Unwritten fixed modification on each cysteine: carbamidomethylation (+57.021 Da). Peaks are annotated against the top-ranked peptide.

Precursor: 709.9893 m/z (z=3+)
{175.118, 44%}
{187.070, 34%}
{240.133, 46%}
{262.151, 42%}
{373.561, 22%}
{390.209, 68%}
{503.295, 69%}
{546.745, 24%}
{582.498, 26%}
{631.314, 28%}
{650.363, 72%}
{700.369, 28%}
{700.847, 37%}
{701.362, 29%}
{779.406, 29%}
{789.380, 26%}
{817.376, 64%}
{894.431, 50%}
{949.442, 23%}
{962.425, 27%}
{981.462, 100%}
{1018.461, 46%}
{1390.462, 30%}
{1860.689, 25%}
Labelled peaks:
- 175.118: y1+
- 262.151: y2+
- 390.209: y3+
- 503.295: y4+
- 650.363: y5+
- 779.406: y6+
- 894.431: y7+
- 981.462: y8+
- 631.314: b6+
- 817.376: b8+
- 1018.461: b11+
- 546.745: y9-H2O++
- 789.380: a8+
- 187.070: GE internal
Peptide call: SRVNSSGESGGESDEFLQSR (secure, 99%)
Modified residues: none
Calculated monoisotopic mass: 2126.9465 Da
Precursor mass error: -0.2 ppm
Protein match: Eukaryotic translation initiation factor 5B (Eif5b, Q05D44)
Precursor neutral mass: 2126.946 Da
Order not shown by the fragments: S1-S6, G7-E8, S9-G11

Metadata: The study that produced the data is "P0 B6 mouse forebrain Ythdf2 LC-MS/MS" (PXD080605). Organism(s): Mus musculus. Sample conditions: strain: C57BL/6; material: forebrain; time: postnatal day 0; genotype: Mettl14 conditional knockout (Nestin-Cre); treatment: Ythdf2 antibody pull-down; extract: co-immunoprecipitation, in-gel digest. The proteins were cleaved with trypsin. Instrument and fragmentation method: Q Exactive Plus, HCD.